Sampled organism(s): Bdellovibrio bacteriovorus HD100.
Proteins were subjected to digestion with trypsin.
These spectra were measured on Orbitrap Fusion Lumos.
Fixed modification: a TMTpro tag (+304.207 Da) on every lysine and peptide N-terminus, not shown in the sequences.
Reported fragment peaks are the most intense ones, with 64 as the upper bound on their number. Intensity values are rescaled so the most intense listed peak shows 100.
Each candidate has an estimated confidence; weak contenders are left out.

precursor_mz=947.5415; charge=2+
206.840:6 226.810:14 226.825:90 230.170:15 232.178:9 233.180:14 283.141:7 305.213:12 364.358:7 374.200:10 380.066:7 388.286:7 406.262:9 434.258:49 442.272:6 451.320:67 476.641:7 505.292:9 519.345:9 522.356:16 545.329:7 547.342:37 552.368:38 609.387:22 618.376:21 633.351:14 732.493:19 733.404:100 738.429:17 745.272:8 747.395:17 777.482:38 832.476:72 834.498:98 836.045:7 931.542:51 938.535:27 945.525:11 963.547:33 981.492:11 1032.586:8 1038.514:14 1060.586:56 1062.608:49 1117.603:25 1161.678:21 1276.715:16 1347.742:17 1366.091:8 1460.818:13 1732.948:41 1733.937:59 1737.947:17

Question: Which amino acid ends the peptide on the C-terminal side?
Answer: The residue is lysine (K).

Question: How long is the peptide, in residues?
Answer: Residues: 12.

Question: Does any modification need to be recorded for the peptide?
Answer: The answer is no.

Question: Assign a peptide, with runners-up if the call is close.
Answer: EIADVVEGPQTK
Certainty: confident

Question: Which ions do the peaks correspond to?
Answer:
m/z 451.320: y(1)
m/z 552.368: y(2)
m/z 777.482: y(4)
m/z 834.498: y(5)
m/z 963.547: y(6)
m/z 1062.608: y(7)
m/z 1161.678: y(8)
m/z 1276.715: y(9)
m/z 1347.742: y(10)
m/z 1460.818: y(11)
m/z 434.258: b(1)
m/z 547.342: b(2)
m/z 618.376: b(3)
m/z 733.404: b(4)
m/z 832.476: b(5)
m/z 931.542: b(6)
m/z 1060.586: b(7)
m/z 1117.603: b(8)
m/z 945.525: y(6)-18
m/z 406.262: a(1)
m/z 519.345: a(2)
m/z 1032.586: a(7)
m/z 938.535: precursor-18^2
m/z 283.141: int. GPQ
m/z 305.213: whole tag